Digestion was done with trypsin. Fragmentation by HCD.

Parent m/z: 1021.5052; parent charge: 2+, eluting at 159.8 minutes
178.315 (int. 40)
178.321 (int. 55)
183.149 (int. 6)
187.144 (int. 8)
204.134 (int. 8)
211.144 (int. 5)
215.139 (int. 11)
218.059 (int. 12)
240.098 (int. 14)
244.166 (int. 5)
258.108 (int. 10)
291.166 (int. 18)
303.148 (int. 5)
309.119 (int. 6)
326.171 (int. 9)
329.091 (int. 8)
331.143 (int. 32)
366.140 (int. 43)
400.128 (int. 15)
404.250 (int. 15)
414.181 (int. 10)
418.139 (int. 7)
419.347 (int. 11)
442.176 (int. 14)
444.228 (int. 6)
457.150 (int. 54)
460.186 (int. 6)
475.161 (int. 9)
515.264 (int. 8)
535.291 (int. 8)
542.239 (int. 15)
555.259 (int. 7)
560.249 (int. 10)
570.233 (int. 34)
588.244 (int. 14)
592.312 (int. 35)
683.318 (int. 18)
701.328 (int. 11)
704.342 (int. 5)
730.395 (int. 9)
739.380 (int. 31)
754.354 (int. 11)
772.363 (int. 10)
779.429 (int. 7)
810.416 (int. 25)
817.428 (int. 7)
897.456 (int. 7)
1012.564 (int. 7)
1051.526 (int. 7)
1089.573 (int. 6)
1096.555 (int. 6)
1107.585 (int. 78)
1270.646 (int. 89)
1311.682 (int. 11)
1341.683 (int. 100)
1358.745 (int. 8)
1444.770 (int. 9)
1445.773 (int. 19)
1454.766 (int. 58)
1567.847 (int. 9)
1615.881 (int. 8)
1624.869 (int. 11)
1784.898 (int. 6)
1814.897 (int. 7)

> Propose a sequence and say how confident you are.
1. EQC(+57.02)GLLAYSPLAFGMLSGK [0.99]

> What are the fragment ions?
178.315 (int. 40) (?)
178.321 (int. 55) (?)
183.149 (int. 6) (PL-CO internal)
187.144 (int. 8) (?)
204.134 (int. 8) (y2)
211.144 (int. 5) (PL internal)
215.139 (int. 11) (?)
218.059 (int. 12) (C(+57.02)G internal)
240.098 (int. 14) (b2-H2O)
244.166 (int. 5) (?)
258.108 (int. 10) (b2)
291.166 (int. 18) (y3)
303.148 (int. 5) (?)
309.119 (int. 6) (?)
326.171 (int. 9) (?)
329.091 (int. 8) (?)
331.143 (int. 32) (C(+57.02)GL internal)
366.140 (int. 43) (?)
400.128 (int. 15) (b3-H2O)
404.250 (int. 15) (y4)
414.181 (int. 10) (?)
418.139 (int. 7) (b3)
419.347 (int. 11) (?)
442.176 (int. 14) (?)
444.228 (int. 6) (C(+57.02)GLL internal)
457.150 (int. 54) (b4-H2O)
460.186 (int. 6) (?)
475.161 (int. 9) (b4)
515.264 (int. 8) (?)
535.291 (int. 8) (y5)
542.239 (int. 15) (?)
555.259 (int. 7) (?)
560.249 (int. 10) (a5)
570.233 (int. 34) (b5-H2O)
588.244 (int. 14) (b5)
592.312 (int. 35) (y6)
683.318 (int. 18) (b6-H2O)
701.328 (int. 11) (b6)
704.342 (int. 5) (?)
730.395 (int. 9) (?)
739.380 (int. 31) (y7)
754.354 (int. 11) (b7-H2O)
772.363 (int. 10) (b7)
779.429 (int. 7) (?)
810.416 (int. 25) (y8)
817.428 (int. 7) (?)
897.456 (int. 7) (?)
1012.564 (int. 7) (?)
1051.526 (int. 7) (?)
1089.573 (int. 6) (y11-H2O)
1096.555 (int. 6) (?)
1107.585 (int. 78) (y11)
1270.646 (int. 89) (y12)
1311.682 (int. 11) (?)
1341.683 (int. 100) (y13)
1358.745 (int. 8) (?)
1444.770 (int. 9) (?)
1445.773 (int. 19) (?)
1454.766 (int. 58) (y14)
1567.847 (int. 9) (y15)
1615.881 (int. 8) (?)
1624.869 (int. 11) (y16)
1784.898 (int. 6) (y17)
1814.897 (int. 7) (?)

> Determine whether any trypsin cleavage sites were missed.
Zero missed sites.

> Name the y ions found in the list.
y2, y3, y4, y5, y6, y7, y8, y11, y12, y13, y14, y15, y16 and y17.